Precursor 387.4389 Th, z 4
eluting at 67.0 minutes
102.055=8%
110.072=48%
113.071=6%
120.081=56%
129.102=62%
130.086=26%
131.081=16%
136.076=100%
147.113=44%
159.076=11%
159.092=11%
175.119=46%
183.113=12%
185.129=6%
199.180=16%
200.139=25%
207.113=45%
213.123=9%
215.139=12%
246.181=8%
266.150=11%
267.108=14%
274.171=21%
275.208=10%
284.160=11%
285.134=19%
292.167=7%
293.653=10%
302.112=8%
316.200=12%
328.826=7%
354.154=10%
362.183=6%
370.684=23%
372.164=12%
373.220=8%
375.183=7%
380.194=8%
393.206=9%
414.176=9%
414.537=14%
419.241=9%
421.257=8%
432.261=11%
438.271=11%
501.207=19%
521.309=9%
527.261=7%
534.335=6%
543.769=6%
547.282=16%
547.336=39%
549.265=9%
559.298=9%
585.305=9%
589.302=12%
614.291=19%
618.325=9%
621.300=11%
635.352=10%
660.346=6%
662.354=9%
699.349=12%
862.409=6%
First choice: ASFHELYNM[+15.9949]YKK (confidence 99%)
Molecular formula: C71H103N17O20S; Monoisotopic mass: 1545.7286 Da; Protein's organism: Mus musculus; Neutral mass: 1545.726 Da
Peaks accounted for:
| m/z | ion |
|---|---|
| 136.076 | Imm-Y |
| 129.102 | y1-H2O |
| 120.081 | Imm-F |
| 110.072 | Imm-H |
| 147.113 | y1 |
| 130.086 | y1-NH3 |
| 501.207 | int(SFHE) |
| 131.081 | a2 |
| 414.537 | y9+++ |
| 372.164 | int(SFH) |
| 699.349 | y5 |
| 589.302 | y9-CH4SO++ |
| 621.300 | y9++ |
| 438.271 | y3 |
| 159.076 | b2 |
| 275.208 | y2 |
| 635.352 | y5-CH4SO |
| 354.154 | int(SFH-H2O) |
| 585.305 | y4 |
| 414.176 | int(FHE) |
| 521.309 | y4-CH4SO |
| 380.194 | int(HEL) |
| 102.055 | Imm-E |
| 527.261 | int(FHEL) |
| 543.769 | y8-H2O++ |
| 362.183 | int(HEL-H2O) |
| 862.409 | y6 |

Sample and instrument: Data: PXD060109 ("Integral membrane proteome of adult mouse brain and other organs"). Species of origin: Mus musculus. Recorded for this sample: genotype: wild type; material: kidney; extract: integral membrane fraction (carbonate-extracted); time: adult. enzyme=trypsin.